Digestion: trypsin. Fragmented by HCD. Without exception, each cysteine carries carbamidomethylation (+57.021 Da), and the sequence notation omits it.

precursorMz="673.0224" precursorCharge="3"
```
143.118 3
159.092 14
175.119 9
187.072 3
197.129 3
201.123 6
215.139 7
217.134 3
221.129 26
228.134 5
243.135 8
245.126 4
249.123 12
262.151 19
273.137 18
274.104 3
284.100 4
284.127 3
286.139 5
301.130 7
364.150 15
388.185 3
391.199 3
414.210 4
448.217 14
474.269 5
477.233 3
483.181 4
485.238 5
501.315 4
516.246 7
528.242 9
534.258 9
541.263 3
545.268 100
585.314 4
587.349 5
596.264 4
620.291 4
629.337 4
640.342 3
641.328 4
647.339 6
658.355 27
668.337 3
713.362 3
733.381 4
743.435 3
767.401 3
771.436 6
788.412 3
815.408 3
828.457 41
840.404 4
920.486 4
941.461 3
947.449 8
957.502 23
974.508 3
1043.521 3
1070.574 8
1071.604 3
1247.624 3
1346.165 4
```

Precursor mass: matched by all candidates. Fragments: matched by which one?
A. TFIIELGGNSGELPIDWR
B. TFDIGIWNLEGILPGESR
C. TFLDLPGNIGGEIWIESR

B. Count of matched b and y ions: 2 for A, 16 for B and 5 for C.

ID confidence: 0.99
Assignments: y5 = 545.268, y8 = 828.457, y6 = 658.355, a2 = 221.129, y9 = 957.502, y2 = 262.151, y5++ = 273.137, b3 = 364.150, immonium W = 159.092, y4 = 448.217, b2 = 249.123, y1 = 175.119, b5 = 534.258, y5-NH3 = 528.242, internal-LE = 243.135, y10 = 1070.574, b5-H2O = 516.246, internal-WN = 301.130, internal-LE-CO = 215.139, y7 = 771.436, b6 = 647.339, internal-NL = 228.134, internal-DIG = 286.139, y6-NH3 = 641.328, b6-H2O = 629.337, y2-NH3 = 245.126, b9-NH3 = 1043.521, b7-H2O = 815.408, internal-EG = 187.072, y6-H2O = 640.342, internal-GES = 274.104, y3 = 391.199, b4 = 477.233